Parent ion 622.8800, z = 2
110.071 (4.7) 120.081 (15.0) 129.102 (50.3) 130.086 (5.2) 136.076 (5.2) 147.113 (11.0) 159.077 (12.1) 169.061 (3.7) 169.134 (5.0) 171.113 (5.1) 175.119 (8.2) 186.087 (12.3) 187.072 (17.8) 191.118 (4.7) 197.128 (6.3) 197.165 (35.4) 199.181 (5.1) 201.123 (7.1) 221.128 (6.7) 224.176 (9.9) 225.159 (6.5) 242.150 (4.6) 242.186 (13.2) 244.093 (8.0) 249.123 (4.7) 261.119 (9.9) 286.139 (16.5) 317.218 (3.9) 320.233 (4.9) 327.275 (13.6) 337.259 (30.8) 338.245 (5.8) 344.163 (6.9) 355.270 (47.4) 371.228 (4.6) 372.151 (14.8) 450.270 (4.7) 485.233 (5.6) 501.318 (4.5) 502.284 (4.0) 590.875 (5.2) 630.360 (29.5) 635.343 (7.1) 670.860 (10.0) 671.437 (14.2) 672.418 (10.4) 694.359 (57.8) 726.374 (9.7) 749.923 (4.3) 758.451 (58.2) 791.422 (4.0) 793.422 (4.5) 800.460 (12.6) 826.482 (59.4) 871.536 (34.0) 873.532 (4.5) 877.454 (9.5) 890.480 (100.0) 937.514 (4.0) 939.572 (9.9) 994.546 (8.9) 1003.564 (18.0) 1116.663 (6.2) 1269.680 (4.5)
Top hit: KLIPVPM[+15.9949]VGFK
Posterior probability: 90%
Modified residues: oxidation on M7
Calculated monoisotopic mass: 1243.7363 Da
From protein: Nucleoporin p54 (NUP54, Q7Z3B4)
Residues: 321-331
Protein's organism: Homo sapiens
Neutral mass: 1243.745 Da
Order taken from the database: K1-L2, P6-M7, V8-F10
Interpreted peaks: 120.08 [immonium F] | 129.10 [y1-H2O] | 130.09 [y1-NH3] | 147.11 [y1] | 224.18 [b2-H2O] | 225.16 [b2-NH3] | 242.19 [b2] | 327.28 [a3] | 337.26 [b3-H2O] | 338.25 [b3-NH3] | 344.16 [int(VPM[+15.9949])] | 355.27 [b3] | 450.27 [y4] | 502.28 [y9++] | 590.88 [precursor-CH4SO++] | 630.36 [y6-CH4SO] | 694.36 [y6] | 793.42 [y7] | 826.48 [y8-CH4SO] | 890.48 [y8] | 1003.56 [y9]

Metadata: The sample was sourced from Homo sapiens. Fragmentation was carried out by HCD.